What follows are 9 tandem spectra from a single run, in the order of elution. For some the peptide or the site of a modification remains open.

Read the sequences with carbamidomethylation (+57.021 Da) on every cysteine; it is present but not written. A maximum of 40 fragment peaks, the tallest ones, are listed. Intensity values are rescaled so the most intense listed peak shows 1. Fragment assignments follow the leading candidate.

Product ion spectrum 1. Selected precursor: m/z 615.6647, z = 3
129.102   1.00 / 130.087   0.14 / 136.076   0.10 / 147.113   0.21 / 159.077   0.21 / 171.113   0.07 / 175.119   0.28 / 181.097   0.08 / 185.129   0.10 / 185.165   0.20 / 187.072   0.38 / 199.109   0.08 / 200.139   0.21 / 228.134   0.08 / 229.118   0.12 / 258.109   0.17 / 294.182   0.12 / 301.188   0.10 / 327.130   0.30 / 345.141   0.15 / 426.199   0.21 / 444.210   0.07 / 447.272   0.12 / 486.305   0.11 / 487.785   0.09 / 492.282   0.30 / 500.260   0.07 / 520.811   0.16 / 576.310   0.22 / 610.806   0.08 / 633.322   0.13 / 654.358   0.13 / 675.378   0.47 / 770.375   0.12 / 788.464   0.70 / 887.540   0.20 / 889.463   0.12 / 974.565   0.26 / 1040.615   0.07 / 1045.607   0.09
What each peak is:
y1 147.11
y2 294.18
y4 492.28
b7 654.36
y1-H2O 129.10
y1-NH3 130.09
b13-H2O++ 610.81
Best hit: AGAKPTQHTSTSALPTFK at M+2
ID confidence: low

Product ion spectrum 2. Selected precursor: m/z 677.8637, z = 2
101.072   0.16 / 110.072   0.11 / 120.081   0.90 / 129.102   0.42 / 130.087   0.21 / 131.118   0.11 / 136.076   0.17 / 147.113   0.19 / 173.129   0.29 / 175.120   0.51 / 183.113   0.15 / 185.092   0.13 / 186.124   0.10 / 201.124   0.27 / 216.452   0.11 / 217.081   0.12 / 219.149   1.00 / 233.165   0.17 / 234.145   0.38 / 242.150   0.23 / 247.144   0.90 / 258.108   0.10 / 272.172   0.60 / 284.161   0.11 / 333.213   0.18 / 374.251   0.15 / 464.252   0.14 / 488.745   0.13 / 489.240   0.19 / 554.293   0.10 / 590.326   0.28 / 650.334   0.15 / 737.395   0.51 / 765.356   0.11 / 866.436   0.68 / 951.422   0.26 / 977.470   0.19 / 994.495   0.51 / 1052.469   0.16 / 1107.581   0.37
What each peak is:
y1 175.12
y3 374.25
y5 590.33
y6 737.40
y7 866.44
y8 994.50
y9 1107.58
y9++ 554.29
b2 247.14
y8-NH3 977.47
y8-H2O++ 488.75
y8-NH3++ 489.24
a2 219.15
internal SE 217.08
internal LQ 242.15
internal QE 258.11
imm. Q 101.07
imm. F 120.08
Best hit: VFLQEFSEAKR at M+1
ID confidence: very high

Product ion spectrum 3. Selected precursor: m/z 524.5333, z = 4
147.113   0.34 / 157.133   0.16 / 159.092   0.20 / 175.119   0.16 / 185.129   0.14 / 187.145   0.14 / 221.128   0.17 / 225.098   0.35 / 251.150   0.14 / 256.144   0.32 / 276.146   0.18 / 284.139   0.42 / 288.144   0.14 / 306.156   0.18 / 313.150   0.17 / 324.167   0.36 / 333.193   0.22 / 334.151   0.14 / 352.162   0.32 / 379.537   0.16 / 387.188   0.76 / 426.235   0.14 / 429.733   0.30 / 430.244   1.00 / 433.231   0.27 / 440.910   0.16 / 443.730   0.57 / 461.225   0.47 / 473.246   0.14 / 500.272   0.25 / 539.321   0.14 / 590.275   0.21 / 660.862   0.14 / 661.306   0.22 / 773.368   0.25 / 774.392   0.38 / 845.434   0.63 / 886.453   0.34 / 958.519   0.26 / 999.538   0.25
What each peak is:
y1 147.11
y2 333.19
y3 430.24
y4 590.28
y5 661.31
y6 774.39
y7 845.43
y8 958.52
b2 225.10
b3 324.17
b4 461.23
b8 773.37
b8++ 387.19
b9 886.45
b9++ 443.73
b10 999.54
b10++ 500.27
b11+++ 379.54
b13++ 660.86
b13+++ 440.91
b3-H2O 306.16
a4 433.23
internal AI-CO 157.13
internal AI 185.13
internal LH 251.15
internal PW-CO 256.14
internal PW 284.14
internal PSGA 313.15
internal PSGAI 426.24
internal PSGAIL 539.32
imm. W 159.09
Best hit: HSVHPSGAILHLALACPWK at M+1
ID confidence: very high

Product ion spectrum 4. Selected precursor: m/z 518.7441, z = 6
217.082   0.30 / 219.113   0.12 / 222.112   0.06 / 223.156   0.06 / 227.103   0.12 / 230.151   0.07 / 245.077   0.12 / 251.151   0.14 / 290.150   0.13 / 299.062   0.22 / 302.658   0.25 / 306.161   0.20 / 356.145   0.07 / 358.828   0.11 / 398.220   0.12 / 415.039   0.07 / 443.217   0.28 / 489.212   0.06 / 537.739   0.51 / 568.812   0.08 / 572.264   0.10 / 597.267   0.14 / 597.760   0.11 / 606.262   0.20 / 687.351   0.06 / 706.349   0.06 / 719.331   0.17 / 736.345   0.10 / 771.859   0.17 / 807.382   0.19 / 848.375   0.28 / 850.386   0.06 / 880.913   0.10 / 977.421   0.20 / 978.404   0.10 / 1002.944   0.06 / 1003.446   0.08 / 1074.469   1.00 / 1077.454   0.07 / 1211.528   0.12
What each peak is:
y2 306.16
y3 443.22
y3++ 222.11
y4 572.26
y5 719.33
y6 848.38
y7 977.42
y7++ 489.21
y8 1074.47
y8++ 537.74
y8+++ 358.83
y9 1211.53
y9++ 606.26
y11++ 736.35
y12++ 771.86
y13++ 807.38
y14++ 880.91
y16++ 1002.94
y9-H2O++ 597.27
y9-NH3++ 597.76
internal DT 217.08
internal FA 219.11
internal LH-CO 223.16
internal PE 227.10
internal TK 230.15
internal DE 245.08
internal LH 251.15
internal FAA 290.15
internal PEE 356.15
internal FLH 398.22
y16++ iso1 1003.45
Best hit: ADTDGDGKLTKDEFAAFLHPEEFEHMR at M+1
ID confidence: very high

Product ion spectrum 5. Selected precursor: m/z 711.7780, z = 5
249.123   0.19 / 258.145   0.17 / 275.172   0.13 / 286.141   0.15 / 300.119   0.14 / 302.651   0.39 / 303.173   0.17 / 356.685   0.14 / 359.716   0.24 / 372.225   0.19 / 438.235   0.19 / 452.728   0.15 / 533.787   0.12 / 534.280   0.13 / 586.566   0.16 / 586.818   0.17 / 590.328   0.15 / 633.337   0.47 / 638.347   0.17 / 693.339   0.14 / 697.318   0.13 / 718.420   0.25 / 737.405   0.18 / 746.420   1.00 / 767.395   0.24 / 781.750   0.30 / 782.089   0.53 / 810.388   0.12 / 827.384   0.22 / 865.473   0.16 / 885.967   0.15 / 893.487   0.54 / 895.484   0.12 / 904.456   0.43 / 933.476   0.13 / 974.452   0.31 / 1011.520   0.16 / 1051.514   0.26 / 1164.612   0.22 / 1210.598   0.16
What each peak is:
y2 275.17
y3 438.24
y5 638.35
y6 767.40
y7 904.46
y7++ 452.73
y8 1051.51
y9 1164.61
y15++ 885.97
y20+++ 781.75
b5 633.34
b6 746.42
b7 893.49
b10 1210.60
y2-NH3 258.15
a6 718.42
internal FT 249.12
y20+++ iso1 782.09
Best hit: AYRELLFTTDPEFAKHISGVILFHETVYQK at M+2
ID confidence: high

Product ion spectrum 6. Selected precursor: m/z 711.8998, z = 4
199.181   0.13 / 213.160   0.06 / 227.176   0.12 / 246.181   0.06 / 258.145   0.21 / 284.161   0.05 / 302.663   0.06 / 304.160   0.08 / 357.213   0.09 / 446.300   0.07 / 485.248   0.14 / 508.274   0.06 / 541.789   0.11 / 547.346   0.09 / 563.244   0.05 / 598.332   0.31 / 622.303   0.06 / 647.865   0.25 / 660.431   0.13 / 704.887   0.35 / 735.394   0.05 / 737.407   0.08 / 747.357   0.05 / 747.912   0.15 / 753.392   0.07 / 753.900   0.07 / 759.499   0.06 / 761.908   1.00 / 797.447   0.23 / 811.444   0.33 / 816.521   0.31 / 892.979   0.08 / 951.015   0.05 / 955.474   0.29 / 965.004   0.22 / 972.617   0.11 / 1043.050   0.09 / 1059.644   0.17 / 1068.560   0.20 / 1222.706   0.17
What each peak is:
y2 246.18
y4 446.30
y5 547.35
y6 660.43
y7 759.50
y8 816.52
y10 972.62
y11 1059.64
y12 1222.71
b8++ 485.25
b9++ 541.79
b10++ 598.33
b11++ 647.87
b12++ 704.89
b13++ 761.91
b13+++ 508.27
b14++ 811.44
b15++ 892.98
b17++ 965.00
b19++ 1043.05
b13-NH3++ 753.39
internal IL-CO 199.18
internal LV 213.16
internal IL 227.18
b13-NH3++ iso1 753.90
Best hit: REQNGRLDILVNNVYSGVGVLTSIVK at M+1
ID confidence: very high

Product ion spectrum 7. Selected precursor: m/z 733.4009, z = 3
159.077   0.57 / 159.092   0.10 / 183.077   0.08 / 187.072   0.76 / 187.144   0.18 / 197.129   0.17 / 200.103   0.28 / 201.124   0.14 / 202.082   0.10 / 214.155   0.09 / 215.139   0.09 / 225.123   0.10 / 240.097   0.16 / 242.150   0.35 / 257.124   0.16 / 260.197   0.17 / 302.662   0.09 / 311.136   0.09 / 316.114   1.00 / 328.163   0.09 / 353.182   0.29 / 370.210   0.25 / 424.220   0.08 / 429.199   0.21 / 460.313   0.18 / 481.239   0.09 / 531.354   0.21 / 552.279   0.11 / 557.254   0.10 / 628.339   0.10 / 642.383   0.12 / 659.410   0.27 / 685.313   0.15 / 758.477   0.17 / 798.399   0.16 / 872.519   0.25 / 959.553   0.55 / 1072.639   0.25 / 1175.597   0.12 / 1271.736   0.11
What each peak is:
y2 260.20
y3++ 187.14
y4 460.31
y5 531.35
y6 659.41
y7 758.48
y8 872.52
y9 959.55
y10 1072.64
y12 1271.74
b2 187.07
b3 316.11
b4 429.20
b5 557.25
b6 685.31
b7 798.40
y6-NH3 642.38
a2 159.08
internal QA 200.10
internal LS 201.12
internal SN 202.08
internal IQ-CO 214.16
internal IQ 242.15
internal QQ 257.12
internal QAQ 328.16
internal IQQ 370.21
Best hit: DAEIQQLQAQLSNVQASLLK at M+1
ID confidence: very high

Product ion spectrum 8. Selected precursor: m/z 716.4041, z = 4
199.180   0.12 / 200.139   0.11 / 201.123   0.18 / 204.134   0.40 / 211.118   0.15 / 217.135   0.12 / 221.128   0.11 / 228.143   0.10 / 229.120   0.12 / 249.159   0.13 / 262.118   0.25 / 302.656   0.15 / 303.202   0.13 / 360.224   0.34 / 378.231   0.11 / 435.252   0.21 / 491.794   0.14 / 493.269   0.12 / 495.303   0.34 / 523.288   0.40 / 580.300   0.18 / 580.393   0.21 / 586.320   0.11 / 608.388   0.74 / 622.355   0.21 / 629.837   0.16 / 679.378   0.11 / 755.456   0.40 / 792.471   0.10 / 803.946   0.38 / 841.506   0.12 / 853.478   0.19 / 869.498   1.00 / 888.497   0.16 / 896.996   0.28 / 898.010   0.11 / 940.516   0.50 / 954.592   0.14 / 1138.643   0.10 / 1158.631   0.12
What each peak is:
y2 204.13
y3 303.20
y4 360.22
y5 523.29
y6 622.36
y15++ 803.95
y16++ 853.48
y17++ 897.00
y18++ 940.52
b2 228.14
b5 495.30
b6 608.39
b7 755.46
b7++ 378.23
b8 869.50
b8++ 435.25
b9++ 491.79
b17++ 888.50
b2-NH3 211.12
b11-H2O 1138.64
a6 580.39
a8 841.51
internal IS 201.12
internal FN 262.12
Best hit: ARPGLIFNISSVGGLRHFFAVVYGVGK at M+1
ID confidence: very high

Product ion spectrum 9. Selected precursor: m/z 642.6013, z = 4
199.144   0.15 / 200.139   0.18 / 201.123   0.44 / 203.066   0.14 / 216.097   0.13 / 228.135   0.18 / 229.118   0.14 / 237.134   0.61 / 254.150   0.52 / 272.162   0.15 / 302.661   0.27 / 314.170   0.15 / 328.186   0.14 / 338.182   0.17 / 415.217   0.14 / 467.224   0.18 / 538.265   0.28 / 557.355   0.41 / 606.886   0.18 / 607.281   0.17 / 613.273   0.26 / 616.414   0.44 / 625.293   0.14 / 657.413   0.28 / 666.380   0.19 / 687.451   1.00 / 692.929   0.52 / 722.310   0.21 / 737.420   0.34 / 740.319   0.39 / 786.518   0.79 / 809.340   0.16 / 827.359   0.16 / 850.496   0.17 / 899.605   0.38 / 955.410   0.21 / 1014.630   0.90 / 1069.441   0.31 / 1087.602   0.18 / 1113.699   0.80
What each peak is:
y5 616.41
y6 687.45
y7 786.52
y8 899.61
y9 1014.63
y10 1113.70
y10++ 557.36
y11++ 606.89
y12++ 657.41
y13++ 692.93
b2 237.13
b3 338.18
b4 467.22
b5 538.27
b6 625.29
b7 740.32
b8 827.36
b9 955.41
y3-NH3++ 200.14
b6-H2O 607.28
b7-H2O 722.31
b8-H2O 809.34
internal VV 199.14
internal TV 201.12
internal SD 203.07
internal SQ 216.10
internal NL 228.14
internal DL 229.12
internal ATV-H2O 254.15
internal ATV 272.16
internal VVD 314.17
internal VDL 328.19
internal TVVD 415.22
Best hit: VHTEASDSQNLATVVDLVASLLKR at M+1
ID confidence: very high

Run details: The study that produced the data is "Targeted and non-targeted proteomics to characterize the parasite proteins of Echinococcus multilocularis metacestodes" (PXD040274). This one is from Echinococcus multilocularis. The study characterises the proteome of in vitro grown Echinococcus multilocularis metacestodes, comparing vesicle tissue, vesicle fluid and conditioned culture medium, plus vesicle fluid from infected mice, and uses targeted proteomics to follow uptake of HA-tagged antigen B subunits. Sample conditions: material: metacestode vesicle tissue; method: nanoLC C18, Q Exactive, data-dependent label-free. Digested with trypsin. Fragmentation technique: HCD.